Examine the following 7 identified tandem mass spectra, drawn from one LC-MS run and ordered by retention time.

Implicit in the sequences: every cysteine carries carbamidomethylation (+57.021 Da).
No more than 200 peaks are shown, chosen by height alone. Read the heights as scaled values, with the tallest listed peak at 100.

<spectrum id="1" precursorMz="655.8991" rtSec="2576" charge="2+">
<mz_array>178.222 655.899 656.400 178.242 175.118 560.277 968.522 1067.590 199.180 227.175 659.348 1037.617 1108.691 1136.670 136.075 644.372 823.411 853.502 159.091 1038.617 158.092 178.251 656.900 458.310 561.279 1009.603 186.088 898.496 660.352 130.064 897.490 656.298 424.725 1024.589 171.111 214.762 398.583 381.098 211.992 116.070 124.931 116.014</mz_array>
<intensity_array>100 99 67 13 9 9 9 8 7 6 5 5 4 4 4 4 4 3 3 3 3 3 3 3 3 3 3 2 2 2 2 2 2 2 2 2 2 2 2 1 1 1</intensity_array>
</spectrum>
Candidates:
* ILVANRGEIAVR - 90%
Modified residues: none
Chemical formula: C57H103N19O16
Peaks accounted for: 175.118 y1 | 458.310 y4 | 644.372 y6 | 227.175 b2 | 853.502 b8 | 1037.617 b10 | 1136.670 b11 | 158.092 y1-NH3 | 897.490 y8-NH3 | 968.522 y9-NH3 | 1067.590 y10-NH3 | 199.180 a2 | 655.899 precursor++ | 656.400 precursor++ iso1 | 656.900 precursor++ iso2 | 898.496 y8-NH3 iso1 | 1038.617 b10 iso1

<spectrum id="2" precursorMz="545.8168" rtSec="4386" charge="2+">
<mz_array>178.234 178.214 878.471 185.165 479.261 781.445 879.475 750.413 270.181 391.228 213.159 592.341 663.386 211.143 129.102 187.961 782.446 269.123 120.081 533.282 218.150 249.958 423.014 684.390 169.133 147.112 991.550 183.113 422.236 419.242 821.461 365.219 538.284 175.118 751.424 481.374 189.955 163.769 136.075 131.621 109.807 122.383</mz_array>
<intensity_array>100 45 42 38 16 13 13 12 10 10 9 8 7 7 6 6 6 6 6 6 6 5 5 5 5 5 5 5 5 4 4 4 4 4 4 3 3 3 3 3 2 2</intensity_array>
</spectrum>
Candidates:
* VLGASALGGFAK - 99%
Modified residues: none
Chemical formula: C50H83N13O14
Peaks accounted for: 147.112 y1 | 218.150 y2 | 365.219 y3 | 422.236 y4 | 479.261 y5 | 592.341 y6 | 663.386 y7 | 750.413 y8 | 878.471 y10 | 991.550 y11 | 213.159 b2 | 270.181 b3 | 129.102 y1-H2O | 185.165 a2 | 120.081 immonium F | 879.475 y10 iso1

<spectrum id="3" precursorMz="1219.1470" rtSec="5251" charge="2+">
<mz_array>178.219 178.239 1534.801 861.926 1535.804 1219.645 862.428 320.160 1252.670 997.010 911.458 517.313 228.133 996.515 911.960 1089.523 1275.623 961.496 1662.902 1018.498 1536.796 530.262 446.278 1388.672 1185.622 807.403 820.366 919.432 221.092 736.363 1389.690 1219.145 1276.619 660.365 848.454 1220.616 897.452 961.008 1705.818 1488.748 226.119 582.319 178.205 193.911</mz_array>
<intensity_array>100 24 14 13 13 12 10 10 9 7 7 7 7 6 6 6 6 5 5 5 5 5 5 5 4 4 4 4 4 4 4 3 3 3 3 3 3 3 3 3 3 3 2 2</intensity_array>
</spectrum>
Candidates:
* YGVINLDKPANPSSHEVVAWIK - 90%
Modified residues: none
Chemical formula: C112H173N29O32
Peaks accounted for: 446.278 y3 | 517.313 y4 | 1252.670 y11 | 1534.801 y14 | 1662.902 y15 | 221.092 b2 | 320.160 b3 | 660.365 b6 | 1185.622 b11 | 861.926 b16++ | 911.458 b17++ | 961.008 b18++ | 996.515 b19++ | 530.262 b5-NH3 | 1705.818 b16-NH3 | 1219.145 precursor++ | 862.428 b16++ iso1 | 911.960 b17++ iso1 | 997.010 b19++ iso1 | 1535.804 y14 iso1 | 1536.796 y14 iso2

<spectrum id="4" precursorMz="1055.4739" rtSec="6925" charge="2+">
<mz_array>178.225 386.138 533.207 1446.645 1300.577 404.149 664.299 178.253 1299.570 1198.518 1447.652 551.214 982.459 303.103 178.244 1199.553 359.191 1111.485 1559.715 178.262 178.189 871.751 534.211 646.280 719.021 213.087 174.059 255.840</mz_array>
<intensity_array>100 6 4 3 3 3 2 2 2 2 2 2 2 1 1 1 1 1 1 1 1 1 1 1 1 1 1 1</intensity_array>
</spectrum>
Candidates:
* (+42.01)-METFLFTSESVNEGHPDK - 99%
Modified residues: acetylation on the N-terminus
Chemical formula: C92H136N22O33S
Peaks accounted for: 359.191 y3 | 982.459 y9 | 1111.485 y10 | 1198.518 y11 | 1299.570 y12 | 1446.645 y13 | 1559.715 y14 | 174.059 b1 | 303.103 b2 | 404.149 b3 | 551.214 b4 | 664.299 b5 | 386.138 b3-H2O | 533.207 b4-H2O | 646.280 b5-H2O | 534.211 b4-H2O iso1 | 1300.577 y12 iso1 | 1447.652 y13 iso1

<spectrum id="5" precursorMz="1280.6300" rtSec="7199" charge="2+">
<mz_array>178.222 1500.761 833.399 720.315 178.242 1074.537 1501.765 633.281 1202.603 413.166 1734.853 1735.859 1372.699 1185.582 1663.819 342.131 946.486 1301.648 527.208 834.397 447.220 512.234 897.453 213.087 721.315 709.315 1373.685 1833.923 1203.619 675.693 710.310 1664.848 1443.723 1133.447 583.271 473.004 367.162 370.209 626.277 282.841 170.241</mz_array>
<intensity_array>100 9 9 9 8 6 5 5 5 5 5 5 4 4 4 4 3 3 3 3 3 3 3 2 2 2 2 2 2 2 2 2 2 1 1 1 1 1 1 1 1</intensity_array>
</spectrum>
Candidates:
* SINPDEAVAYGAAVQGAILSGEGNEK - 99%
Modified residues: none
Chemical formula: C109H174N30O41
Peaks accounted for: 447.220 y4 | 633.281 y6 | 720.315 y7 | 833.399 y8 | 946.486 y9 | 1074.537 y11 | 1202.603 y12 | 1301.648 y13 | 1372.699 y14 | 1443.723 y15 | 1500.761 y16 | 1663.819 y17 | 1734.853 y18 | 1833.923 y19 | 1185.582 y12-NH3 | 709.315 b7-H2O | 370.209 internal AAVQ | 413.166 internal PDEA | 512.234 internal PDEAV | 583.271 internal PDEAVA | 721.315 y7 iso1 | 834.397 y8 iso1 | 1501.765 y16 iso1 | 1735.859 y18 iso1

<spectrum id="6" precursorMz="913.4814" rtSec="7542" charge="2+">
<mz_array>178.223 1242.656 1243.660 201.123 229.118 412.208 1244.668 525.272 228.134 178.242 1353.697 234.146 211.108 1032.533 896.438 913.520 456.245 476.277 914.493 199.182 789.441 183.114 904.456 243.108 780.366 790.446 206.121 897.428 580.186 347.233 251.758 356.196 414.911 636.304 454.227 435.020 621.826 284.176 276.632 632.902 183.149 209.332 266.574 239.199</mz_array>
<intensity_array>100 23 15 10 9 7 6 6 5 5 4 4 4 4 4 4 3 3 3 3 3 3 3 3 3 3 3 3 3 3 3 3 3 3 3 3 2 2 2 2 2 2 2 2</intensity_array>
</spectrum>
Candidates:
* EVINQPLQDALEELSK - 99%
Modified residues: none
Chemical formula: C79H132N20O29
Peaks accounted for: 234.146 y2 | 347.233 y3 | 476.277 y4 | 789.441 y7 | 904.456 y8 | 1032.533 y9 | 1242.656 y11 | 621.826 y11++ | 229.118 b2 | 456.245 b4 | 1353.697 y12-NH3 | 211.108 b2-H2O | 201.123 a2 | 356.196 internal INQ | 790.446 y7 iso1 | 1243.660 y11 iso1 | 1244.668 y11 iso2

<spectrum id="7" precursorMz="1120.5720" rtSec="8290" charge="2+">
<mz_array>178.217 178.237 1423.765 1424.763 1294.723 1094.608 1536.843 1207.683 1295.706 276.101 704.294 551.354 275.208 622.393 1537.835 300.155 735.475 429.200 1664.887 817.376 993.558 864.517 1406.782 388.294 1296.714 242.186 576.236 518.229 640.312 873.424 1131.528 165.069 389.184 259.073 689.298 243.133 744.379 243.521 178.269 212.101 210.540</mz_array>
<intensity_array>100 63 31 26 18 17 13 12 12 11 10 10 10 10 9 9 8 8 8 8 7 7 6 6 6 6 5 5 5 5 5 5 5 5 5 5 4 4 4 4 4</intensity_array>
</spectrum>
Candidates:
* ADLEM(+15.99)QIESLTEELAYLKK - 99%
Modified residues: oxidation on M5
Chemical formula: C98H162N22O35S
Source protein: Keratin, type I cytoskeletal 10 (KRT10, P13645)
Peaks accounted for: 275.208 y2 | 388.294 y3 | 551.354 y4 | 622.393 y5 | 735.475 y6 | 864.517 y7 | 993.558 y8 | 1094.608 y9 | 1207.683 y10 | 1294.723 y11 | 1423.765 y12 | 1536.843 y13 | 1664.887 y14 | 300.155 b3 | 429.200 b4 | 576.236 b5 | 704.294 b6 | 817.376 b7 | 242.186 internal LK | 243.133 internal LE | 276.101 internal M(+15.99)Q | 389.184 internal M(+15.99)QI | 518.229 internal LEM(+15.99)Q | 1424.763 y12 iso1 | 1537.835 y13 iso1

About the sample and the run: The material is from Arabidopsis thaliana. The study asks whether the Arabidopsis histone chaperone ASF1 works with the HIRA (H3.3) or CAF-1 (H3.1) deposition pathway. Immunoprecipitation-mass spectrometry of tagged ASF1A and ASF1B from inflorescences identified interacting proteins, alongside genetic, chromatin and transcriptomic analyses of asf1 mutants. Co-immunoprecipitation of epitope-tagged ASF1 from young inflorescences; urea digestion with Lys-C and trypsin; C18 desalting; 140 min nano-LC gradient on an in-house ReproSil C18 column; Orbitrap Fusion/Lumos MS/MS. Experimental condition: strain: Col-0; method: IP-MS, 140 min gradient, Orbitrap. Proteolysis was carried out with trypsin. How were the ions fragmented? By HCD.